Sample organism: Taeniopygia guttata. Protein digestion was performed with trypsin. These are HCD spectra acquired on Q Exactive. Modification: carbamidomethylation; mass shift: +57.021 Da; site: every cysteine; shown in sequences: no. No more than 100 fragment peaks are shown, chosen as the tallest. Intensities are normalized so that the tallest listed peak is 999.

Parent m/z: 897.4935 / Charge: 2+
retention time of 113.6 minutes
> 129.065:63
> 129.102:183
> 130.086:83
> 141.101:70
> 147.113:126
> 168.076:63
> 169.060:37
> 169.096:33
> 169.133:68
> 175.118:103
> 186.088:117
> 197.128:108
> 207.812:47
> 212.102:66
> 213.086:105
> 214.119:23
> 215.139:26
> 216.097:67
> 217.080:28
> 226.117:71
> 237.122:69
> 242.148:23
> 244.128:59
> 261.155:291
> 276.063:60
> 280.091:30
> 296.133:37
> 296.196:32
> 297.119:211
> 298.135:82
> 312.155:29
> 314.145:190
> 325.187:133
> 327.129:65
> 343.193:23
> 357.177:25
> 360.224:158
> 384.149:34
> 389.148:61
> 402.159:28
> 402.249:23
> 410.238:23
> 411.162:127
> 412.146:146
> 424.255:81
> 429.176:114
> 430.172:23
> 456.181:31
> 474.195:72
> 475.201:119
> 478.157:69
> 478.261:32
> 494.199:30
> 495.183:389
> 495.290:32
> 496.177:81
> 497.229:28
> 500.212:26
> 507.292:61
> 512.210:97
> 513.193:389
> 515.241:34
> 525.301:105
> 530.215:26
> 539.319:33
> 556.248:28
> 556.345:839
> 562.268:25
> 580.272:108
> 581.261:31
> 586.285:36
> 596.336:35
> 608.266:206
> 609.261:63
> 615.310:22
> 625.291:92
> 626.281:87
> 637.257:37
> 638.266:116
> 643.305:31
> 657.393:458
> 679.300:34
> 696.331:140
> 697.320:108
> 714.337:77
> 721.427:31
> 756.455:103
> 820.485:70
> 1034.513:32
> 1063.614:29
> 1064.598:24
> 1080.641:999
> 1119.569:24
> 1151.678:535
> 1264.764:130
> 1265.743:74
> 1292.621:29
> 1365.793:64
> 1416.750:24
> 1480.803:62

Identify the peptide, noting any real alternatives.
- QGQDTIAPNLVTPVVNK (0.99)

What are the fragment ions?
{"y1-H2O": 129.102, "y1-NH3": 130.086, "int. AP-CO": 141.101, "y1": 147.113, "b2-H2O": 168.076, "b2-NH3": 169.060, "int. AP": 169.096, "int. PV-CO": 169.133, "b2": 186.088, "int. PV": 197.128, "int. PN": 212.102, "int. VN": 214.119, "int. TI": 215.139, "int. DT": 217.080, "y2-NH3": 244.128, "y2": 261.155, "b3-H2O": 296.133, "int. PVV": 296.196, "b3-NH3": 297.119, "b3": 314.145, "int. PNL": 325.187, "y3-NH3": 343.193, "y3": 360.224, "int. GQDT": 402.159, "int. PVVN": 410.238, "b4-H2O": 411.162, "b4-NH3": 412.146, "int. PNLV": 424.255, "b4": 429.176, "b5-H2O": 512.210, "b5-NH3": 513.193, "int. PNLVT": 525.301, "b5": 530.215, "y5-NH3": 539.319, "y5": 556.345, "a6": 615.310, "b6-H2O": 625.291, "b6-NH3": 626.281, "b6": 643.305, "y6": 657.393, "b7-H2O": 696.331, "b7-NH3": 697.320, "b7": 714.337, "y7": 756.455, "y10-NH3": 1063.614, "y10": 1080.641, "b11-H2O": 1119.569, "y11": 1151.678, "y12": 1264.764, "b14-H2O": 1416.750}

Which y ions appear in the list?
y1, y2, y3, y5, y6, y7, y10, y11 and y12.